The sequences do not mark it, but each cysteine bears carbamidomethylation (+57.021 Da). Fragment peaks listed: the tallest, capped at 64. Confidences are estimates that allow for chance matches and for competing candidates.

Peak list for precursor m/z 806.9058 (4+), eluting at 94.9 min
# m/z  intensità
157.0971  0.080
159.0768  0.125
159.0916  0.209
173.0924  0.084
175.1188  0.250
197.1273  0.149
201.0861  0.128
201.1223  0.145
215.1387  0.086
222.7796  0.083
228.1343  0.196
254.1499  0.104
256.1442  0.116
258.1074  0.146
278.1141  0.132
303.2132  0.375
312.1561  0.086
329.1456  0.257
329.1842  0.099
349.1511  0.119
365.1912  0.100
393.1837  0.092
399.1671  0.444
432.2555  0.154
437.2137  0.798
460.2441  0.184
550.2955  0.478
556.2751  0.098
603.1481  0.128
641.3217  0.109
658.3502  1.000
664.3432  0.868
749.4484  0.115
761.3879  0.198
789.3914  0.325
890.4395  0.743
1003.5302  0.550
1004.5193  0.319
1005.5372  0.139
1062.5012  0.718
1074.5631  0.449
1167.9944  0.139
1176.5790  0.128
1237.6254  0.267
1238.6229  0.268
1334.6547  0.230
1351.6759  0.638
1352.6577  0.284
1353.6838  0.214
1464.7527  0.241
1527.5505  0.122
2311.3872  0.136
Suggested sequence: DAIHINPWDLTGVAEQINYALTMPEEKR
Confidence: 0.99
Modified residues: none | Formula: C143H222N38O45S | Theoretical neutral mass: 3223.5972 Da | Mass error: -1.0 ppm | Matched intensity: 81% | Backbone bonds with an ion: 16 of 27 | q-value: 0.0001 | From protein: Trehalose-phosphatase (MMYC01_201933, A0A175WCT4) | Location: 610-637 | Taxon: Madurella mycetomatis | Precursor neutral mass: 3223.594 Da
Assignments:
mz,ion
157.0971,GV internal
159.0768,a2
159.0916,imm(W)
173.0924,AE-CO internal
175.1188,y1
197.1273,LT-H2O internal
201.0861,AE internal
215.1387,LT internal
228.1343,IN internal
258.1074,EQ internal
278.1141,NY internal
303.2132,y2
329.1456,AEQ internal
329.1842,TGVA internal
349.1511,NYA internal
365.1912,HIN internal
399.1671,PWD internal
432.2555,y3
437.2137,b4
550.2955,b5
641.3217,y5-NH3
658.3502,y5
664.3432,b6
761.3879,b7
789.3914,y6
890.4395,y7
1003.5302,y8
1062.5012,b9
1074.5631,y9
1237.6254,y10
1238.6229,y10 isotope
1334.6547,y11-NH3
1351.6759,y11
1464.7527,y12

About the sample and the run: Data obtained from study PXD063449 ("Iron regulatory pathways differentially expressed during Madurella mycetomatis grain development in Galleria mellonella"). Derived from Madurella mycetomatis. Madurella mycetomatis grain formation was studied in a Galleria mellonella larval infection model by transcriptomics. Sample details: strain: MM55; material: mycelia; treatment: iron limitation; time: 7 days; medium: iron-deplete yeast nitrogen base with glucose and glutamine, pH 6.5; extract: SDS lysate, FASP tryptic digest. Digestion of the proteins employed trypsin. Fragmentation was carried out by HCD, with Q Exactive as the instrument.